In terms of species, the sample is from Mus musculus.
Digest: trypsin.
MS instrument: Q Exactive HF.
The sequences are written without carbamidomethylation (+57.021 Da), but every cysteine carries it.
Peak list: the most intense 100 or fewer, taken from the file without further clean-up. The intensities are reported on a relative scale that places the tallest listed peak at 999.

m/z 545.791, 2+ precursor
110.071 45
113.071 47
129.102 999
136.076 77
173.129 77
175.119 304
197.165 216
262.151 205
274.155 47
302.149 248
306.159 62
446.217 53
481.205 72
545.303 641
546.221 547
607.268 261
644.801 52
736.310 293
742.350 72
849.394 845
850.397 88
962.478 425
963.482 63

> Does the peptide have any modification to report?
No modification to report.

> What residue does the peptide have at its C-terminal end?
Arginine (R).

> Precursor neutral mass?
1089.567 Da, found by subtracting 1.00728 from the m/z and multiplying the difference by 2.

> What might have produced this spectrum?
KLLESEESR
Confidence: 0.99
Other possibilities: none in contention

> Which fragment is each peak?
  175.119 y1+
  262.151 y2+
  607.268 y5+
  736.310 y6+
  849.394 y7+
  850.397 y7+ M+1
  962.478 y8+
  963.482 y8+ M+1

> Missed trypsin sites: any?
Cleavage was missed after K1, for a total of 1.

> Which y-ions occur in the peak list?
y1, y2, y5, y6, y7 and y8.

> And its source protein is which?
Keratin, type II cytoskeletal 79 (Krt79, Q8VED5), residues 444 to 452; the same sequence is also encoded elsewhere (other genes: 1).